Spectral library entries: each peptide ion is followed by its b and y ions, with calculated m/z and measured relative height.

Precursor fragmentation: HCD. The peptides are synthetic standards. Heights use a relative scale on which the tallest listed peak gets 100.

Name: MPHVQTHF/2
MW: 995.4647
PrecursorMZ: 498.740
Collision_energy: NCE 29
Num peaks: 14
166.086 6 y1
229.101 5 b2
303.145 12 y2
366.159 9 b3
384.693 100 y6^2
404.193 8 y3
416.200 7 b7^2
433.219 46 y7^2
532.251 8 y4
631.320 20 y5
694.334 4 b6
768.379 21 y6
831.393 3 b7
865.432 13 y7

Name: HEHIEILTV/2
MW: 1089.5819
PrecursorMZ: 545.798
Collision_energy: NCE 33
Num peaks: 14
110.071 10 imm H
118.086 24 y1
219.134 67 y2
259.130 2 b4^2
267.109 11 b2
323.651 60 b5^2
380.193 58 b6^2
404.168 16 b3
436.735 4 b7^2
487.259 7 b8^2
517.252 19 b4
646.294 100 b5
759.378 80 b6
872.462 25 b7

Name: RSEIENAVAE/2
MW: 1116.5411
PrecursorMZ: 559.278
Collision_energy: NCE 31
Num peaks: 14
148.060 49 y1
219.098 88 y2
308.158 6 b5^2
318.166 3 y3
365.180 19 b6^2
373.183 3 b3
400.698 37 b7^2
450.233 3 b8^2
486.267 8 b4
615.310 11 b5
729.353 35 b6
800.390 100 b7
899.458 78 b8
970.495 19 b9

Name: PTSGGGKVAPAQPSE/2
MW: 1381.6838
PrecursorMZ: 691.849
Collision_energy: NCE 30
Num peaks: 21
148.060 2 y1
199.108 10 b2
235.092 14 y2
286.140 1 b3
332.145 100 y3
460.204 2 y4
526.280 10 b12^2
574.807 3 b13^2
585.299 5 b7
618.323 3 b14^2
628.294 12 y6
684.367 6 b8
699.331 3 y7
755.405 23 b9
852.457 2 b10
923.495 6 b11
1040.537 1 y11
1051.553 58 b12
1097.559 2 y12
1184.591 8 y13
1285.638 3 y14

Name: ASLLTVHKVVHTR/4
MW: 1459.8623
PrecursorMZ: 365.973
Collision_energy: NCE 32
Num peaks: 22
159.076 15 b2
175.119 13 y1
207.116 5 y3^2
276.167 12 y2
292.844 6 y7^3
325.866 3 y8^3
359.549 5 y9^3
361.713 2 b7^2
370.232 12 y6^2
397.244 6 y10^3
413.226 26 y3
438.762 100 y7^2
488.296 17 y8^2
512.294 48 y4
538.820 37 y9^2
593.359 2 b11^2
595.362 35 y10^2
611.362 90 y5
722.420 6 b7
739.457 84 y6
876.516 29 y7
975.585 4 y8

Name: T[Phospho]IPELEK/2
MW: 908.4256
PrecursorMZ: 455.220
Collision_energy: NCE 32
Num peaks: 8
147.113 4 y1
276.155 4 y2
308.171 32 y5^2
364.713 2 y6^2
389.239 11 y3
518.282 5 y4
615.335 100 y5
728.419 8 y6